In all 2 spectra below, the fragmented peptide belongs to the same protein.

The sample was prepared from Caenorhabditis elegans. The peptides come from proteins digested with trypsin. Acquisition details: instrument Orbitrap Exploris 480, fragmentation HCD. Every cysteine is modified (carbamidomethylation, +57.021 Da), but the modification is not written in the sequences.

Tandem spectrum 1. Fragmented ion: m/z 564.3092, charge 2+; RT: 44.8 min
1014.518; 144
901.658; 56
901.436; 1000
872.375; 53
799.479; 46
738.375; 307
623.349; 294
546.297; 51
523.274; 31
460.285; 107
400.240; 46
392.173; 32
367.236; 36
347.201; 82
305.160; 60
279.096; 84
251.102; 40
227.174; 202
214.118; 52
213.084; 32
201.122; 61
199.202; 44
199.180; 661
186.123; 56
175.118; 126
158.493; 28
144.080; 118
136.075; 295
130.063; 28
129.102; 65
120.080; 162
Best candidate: LLYDYLTAR
Assignment confidence: 99%
Lower-ranked matches: none
Fragment matches: 901.436: y7 | 199.180: a2 | 738.375: y6 | 136.075: immonium Y | 623.349: y5 | 227.174: b2 | 1014.518: y8 | 175.118: y1 | 460.285: y4 | 279.096: internal YD | 347.201: y3 | 251.102: internal YD-CO

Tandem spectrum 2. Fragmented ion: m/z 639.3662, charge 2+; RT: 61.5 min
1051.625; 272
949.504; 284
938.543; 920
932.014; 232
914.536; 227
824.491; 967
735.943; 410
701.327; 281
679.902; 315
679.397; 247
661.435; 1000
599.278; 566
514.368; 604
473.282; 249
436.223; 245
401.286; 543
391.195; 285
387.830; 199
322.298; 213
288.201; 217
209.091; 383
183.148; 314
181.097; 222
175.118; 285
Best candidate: EPLNYFLLLR
Assignment confidence: 99%
Lower-ranked matches: none
Fragment matches: 661.435: y5 | 824.491: y6 | 938.543: y7 | 514.368: y4 | 599.278: b5-H2O | 401.286: y3 | 209.091: b2-H2O | 391.195: internal LNY | 175.118: y1 | 1051.625: y8 | 288.201: y2

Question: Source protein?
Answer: Transcription-associated protein 1 (trr-1, G5EEV2).